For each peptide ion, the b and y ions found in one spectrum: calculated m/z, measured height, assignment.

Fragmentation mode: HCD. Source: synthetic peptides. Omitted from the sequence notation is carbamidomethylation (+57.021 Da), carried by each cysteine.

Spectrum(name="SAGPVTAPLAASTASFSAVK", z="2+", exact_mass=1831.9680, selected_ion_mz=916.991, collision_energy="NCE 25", x=[1249.679, 584.304, 1320.716, 1421.763, 837.957, 412.219, 809.446, 968.505, 513.267, 897.468, 1039.542, 865.478, 625.343, 313.151, 810.436, 638.351, 1152.626, 404.250, 936.515, 794.441, 660.862, 709.388, 147.113, 681.357, 246.181, 216.098], y=[100, 30, 25, 21, 15, 13, 12, 11, 9, 7, 7, 3, 3, 3, 3, 3, 2, 2, 2, 2, 2, 2, 2, 2, 1, 1], annotation=["y13+", "b7+", "y14+", "y15+", "y18++", "b5+", "y17++", "y10+", "b6+", "y9+", "y11+", "b10+", "y13++", "b4+", "y8+", "y6+", "y12+", "y4+", "b11+", "b9+", "y14++", "y7+", "y1+", "b8+", "y2+", "b3+"])

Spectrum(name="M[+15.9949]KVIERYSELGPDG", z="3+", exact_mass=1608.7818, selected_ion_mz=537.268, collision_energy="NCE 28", x=[661.842, 633.332, 576.790, 288.119, 345.140, 767.882, 375.206, 276.138, 512.268, 1152.572, 191.066, 458.225, 488.290, 468.752, 710.369, 387.221, 773.434, 617.333, 1023.529, 936.497], y=[100, 40, 38, 29, 13, 7, 5, 5, 3, 3, 2, 1, 1, 1, 1, 1, 1, 1, 1, 1], annotation=["b11++", "b10++", "b9++", "y3+", "y4+", "b13++", "b3+", "b2+", "b8++", "b9+", "y2+", "y5+", "b4+", "b7++", "b12++", "b6++", "b6+", "b5+", "b8+", "b7+"])

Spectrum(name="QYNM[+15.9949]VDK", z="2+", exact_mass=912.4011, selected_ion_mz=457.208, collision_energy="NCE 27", x=[262.140, 622.286, 147.113, 361.208, 508.244, 785.350, 311.647, 767.303, 292.129, 393.179], y=[100, 94, 67, 51, 42, 23, 18, 7, 6, 4], annotation=["y2+", "y5+", "y1+", "y3+", "y4+", "y6+", "y5++", "b6+", "b2+", "y6++"])

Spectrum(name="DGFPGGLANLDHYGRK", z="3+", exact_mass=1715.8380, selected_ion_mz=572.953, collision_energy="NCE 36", x=[660.358, 650.841, 699.368, 775.385, 1073.549, 1002.512, 523.299, 537.278, 888.469, 360.235, 622.331, 330.682, 501.759, 147.113, 1300.676, 173.056, 320.124, 593.820, 388.196], y=[100, 86, 61, 53, 42, 41, 40, 31, 30, 27, 27, 21, 17, 17, 14, 13, 10, 6, 3], annotation=["y5+", "y12++", "y13++", "y6+", "y9+", "y8+", "y4+", "y9++", "y7+", "y3+", "y11++", "y5++", "y8++", "y1+", "y12+", "b2+", "b3+", "y10++", "y6++"])

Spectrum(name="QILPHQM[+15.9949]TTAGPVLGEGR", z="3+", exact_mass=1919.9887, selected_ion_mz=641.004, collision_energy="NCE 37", x=[531.289, 418.204, 784.431, 727.410, 855.468, 232.140, 630.357, 956.516, 242.150, 1057.564, 175.119, 364.208, 735.362, 361.183, 783.888, 589.346, 355.234, 1204.599, 1332.658, 392.719, 1194.594, 478.762, 266.148, 717.404, 533.771], y=[100, 80, 73, 56, 47, 42, 34, 19, 15, 13, 12, 12, 9, 6, 5, 4, 4, 3, 2, 2, 1, 1, 1, 1, 1], annotation=["y5+", "y4+", "y8+", "y7+", "y9+", "y2+", "y6+", "y10+", "b2+", "y11+", "y1+", "y7++", "y14++", "y3+", "y15++", "b5+", "b3+", "y12+", "y13+", "y8++", "b11+", "y10++", "y5++", "b6+", "b9++"])

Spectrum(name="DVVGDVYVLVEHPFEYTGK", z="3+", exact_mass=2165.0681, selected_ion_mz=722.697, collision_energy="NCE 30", x=[215.103, 926.959, 841.409, 791.401, 976.494, 1319.663, 709.869, 1206.579, 314.171, 978.468, 660.335, 898.449, 1107.510, 603.793, 840.935, 371.193, 1418.731, 204.134, 147.113, 468.245], y=[100, 71, 49, 43, 39, 30, 24, 24, 24, 24, 22, 18, 16, 14, 13, 13, 13, 11, 9, 8], annotation=["b2+", "y16++", "y7+", "y13++", "y17++", "y11+", "y12++", "y10+", "b3+", "y8+", "y11++", "y15++", "y9+", "y10++", "y14++", "b4+", "y12+", "y2+", "y1+", "y4+"])

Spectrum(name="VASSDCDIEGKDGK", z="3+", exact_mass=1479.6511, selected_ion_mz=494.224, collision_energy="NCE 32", x=[655.780, 204.134, 691.299, 171.113, 633.320, 147.113, 504.278, 612.264, 568.748, 746.404, 511.235, 861.431, 1021.462, 319.161, 258.145], y=[100, 54, 51, 40, 34, 30, 29, 26, 23, 14, 13, 12, 11, 9, 8], annotation=["y12++", "y2+", "y13++", "b2+", "y6+", "y1+", "y5+", "y11++", "y10++", "y7+", "y9++", "y8+", "y9+", "y3+", "b3+"])